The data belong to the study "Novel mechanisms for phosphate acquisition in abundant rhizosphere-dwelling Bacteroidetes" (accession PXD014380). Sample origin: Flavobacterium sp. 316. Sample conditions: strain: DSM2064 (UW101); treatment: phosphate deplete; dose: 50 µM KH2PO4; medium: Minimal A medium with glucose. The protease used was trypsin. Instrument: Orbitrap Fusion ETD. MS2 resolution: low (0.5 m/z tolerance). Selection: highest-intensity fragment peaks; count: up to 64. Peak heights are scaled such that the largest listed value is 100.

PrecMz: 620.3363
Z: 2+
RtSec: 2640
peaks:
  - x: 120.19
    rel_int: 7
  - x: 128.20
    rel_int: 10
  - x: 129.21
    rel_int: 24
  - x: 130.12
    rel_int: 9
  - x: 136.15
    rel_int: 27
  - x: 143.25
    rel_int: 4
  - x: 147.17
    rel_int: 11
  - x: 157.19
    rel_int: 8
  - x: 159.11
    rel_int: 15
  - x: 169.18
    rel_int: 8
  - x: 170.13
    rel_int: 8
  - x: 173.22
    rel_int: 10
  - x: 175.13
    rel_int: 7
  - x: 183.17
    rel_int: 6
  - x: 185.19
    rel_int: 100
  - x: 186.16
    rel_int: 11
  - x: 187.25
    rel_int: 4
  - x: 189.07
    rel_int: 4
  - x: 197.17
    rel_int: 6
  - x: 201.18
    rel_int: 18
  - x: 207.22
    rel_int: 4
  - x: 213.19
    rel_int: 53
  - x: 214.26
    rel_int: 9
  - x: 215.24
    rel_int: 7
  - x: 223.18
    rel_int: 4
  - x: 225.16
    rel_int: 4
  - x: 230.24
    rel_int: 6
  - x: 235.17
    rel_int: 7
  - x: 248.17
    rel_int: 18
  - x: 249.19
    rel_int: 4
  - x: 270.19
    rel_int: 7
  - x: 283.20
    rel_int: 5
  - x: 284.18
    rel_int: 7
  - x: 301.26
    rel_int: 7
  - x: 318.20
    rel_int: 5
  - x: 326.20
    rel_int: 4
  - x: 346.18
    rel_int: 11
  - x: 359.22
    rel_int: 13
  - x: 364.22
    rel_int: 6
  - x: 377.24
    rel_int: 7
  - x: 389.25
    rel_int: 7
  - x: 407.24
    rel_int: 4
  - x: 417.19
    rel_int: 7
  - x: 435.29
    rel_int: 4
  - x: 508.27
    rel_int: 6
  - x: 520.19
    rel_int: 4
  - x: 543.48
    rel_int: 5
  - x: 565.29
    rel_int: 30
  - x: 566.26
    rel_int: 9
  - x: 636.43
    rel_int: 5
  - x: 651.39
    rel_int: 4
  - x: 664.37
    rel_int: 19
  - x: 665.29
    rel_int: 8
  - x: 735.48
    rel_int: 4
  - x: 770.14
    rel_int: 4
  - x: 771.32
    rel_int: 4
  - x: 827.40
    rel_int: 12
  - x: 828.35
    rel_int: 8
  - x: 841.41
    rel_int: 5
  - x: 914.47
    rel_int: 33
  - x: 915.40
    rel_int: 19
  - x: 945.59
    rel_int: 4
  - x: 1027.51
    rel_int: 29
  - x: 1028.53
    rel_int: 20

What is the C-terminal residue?
K (lysine).

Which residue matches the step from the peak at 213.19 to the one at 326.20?
Delta = 113.01; match: leucine or isoleucine (L/I) (residue mass 113.08).

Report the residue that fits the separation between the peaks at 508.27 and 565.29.
The gap comes to 57.02. The residue that fits is glycine (G), residue mass 57.02.

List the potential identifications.
LVISYVGMETK (prob. 99%)

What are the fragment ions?
* 129.21 = y(1)-H2O
* 136.15 = immonium Y
* 147.17 = y(1)
* 185.19 = a(2)
* 213.19 = b(2)
* 230.24 = y(2)-H2O
* 248.17 = y(2)
* 283.20 = y(5)++
* 326.20 = b(3)
* 359.22 = y(3)-H2O
* 377.24 = y(3)
* 508.27 = y(4)
* 565.29 = y(5)
* 566.26 = y(5) isotope
* 664.37 = y(6)
* 665.29 = y(6) isotope
* 827.40 = y(7)
* 828.35 = y(7) isotope
* 914.47 = y(8)
* 915.40 = y(8) isotope
* 1027.51 = y(9)
* 1028.53 = y(9) isotope